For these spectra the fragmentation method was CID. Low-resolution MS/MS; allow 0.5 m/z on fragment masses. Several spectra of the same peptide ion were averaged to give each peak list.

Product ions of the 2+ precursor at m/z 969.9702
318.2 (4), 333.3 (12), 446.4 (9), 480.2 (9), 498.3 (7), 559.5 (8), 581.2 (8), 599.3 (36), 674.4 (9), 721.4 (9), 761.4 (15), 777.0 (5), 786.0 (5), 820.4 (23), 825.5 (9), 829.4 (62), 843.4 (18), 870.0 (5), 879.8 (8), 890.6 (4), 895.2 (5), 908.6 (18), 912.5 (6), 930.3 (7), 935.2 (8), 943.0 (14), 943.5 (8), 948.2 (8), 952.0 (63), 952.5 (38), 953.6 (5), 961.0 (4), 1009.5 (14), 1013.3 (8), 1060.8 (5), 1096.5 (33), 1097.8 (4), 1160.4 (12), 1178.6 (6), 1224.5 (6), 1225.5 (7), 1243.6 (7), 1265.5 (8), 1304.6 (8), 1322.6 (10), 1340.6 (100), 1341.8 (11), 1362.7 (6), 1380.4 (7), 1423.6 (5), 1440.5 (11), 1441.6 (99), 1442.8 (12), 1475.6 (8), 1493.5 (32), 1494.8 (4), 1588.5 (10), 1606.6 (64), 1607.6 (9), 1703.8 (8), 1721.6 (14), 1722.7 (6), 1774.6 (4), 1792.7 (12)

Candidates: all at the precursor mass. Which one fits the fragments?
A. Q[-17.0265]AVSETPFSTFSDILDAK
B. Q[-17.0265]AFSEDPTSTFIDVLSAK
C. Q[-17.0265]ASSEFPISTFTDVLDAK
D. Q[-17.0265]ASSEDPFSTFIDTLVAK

Chosen: A (Q[-17.0265]AVSETPFSTFSDILDAK). Matches among the b and y ions: 25 for A, 3 for B, 13 for C and 2 for D.

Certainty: 99%
Assignments: 333.3 = y3, 446.4 = y4, 480.2 = b5-H2O, 498.3 = b5, 559.5 = y5, 581.2 = b6-H2O, 599.3 = b6, 674.4 = y6, 721.4 = y13^2+, 761.4 = y7, 777.0 = y14-H2O^2+, 786.0 = y14^2+, 820.4 = y15-H2O^2+, 825.5 = b8-H2O, 829.4 = y15^2+, 843.4 = b8, 870.0 = y16-H2O^2+, 890.6 = y8-H2O, 908.6 = y8, 912.5 = b9-H2O, 930.3 = b9, 961.0 = precursor-H2O^2+, 1009.5 = y9, 1013.3 = b10-H2O, 1096.5 = y10, 1160.4 = b11-H2O, 1178.6 = b11, 1225.5 = y11-H2O, 1243.6 = y11, 1265.5 = b12, 1322.6 = y12-H2O, 1340.6 = y12, 1362.7 = b13-H2O, 1380.4 = b13, 1423.6 = y13-H2O, 1441.6 = y13, 1475.6 = b14-H2O, 1493.5 = b14, 1606.6 = b15, 1607.6 = b15 M+1, 1703.8 = b16-H2O, 1721.6 = b16, 1722.7 = b16 M+1, 1774.6 = b17-H2O, 1792.7 = b17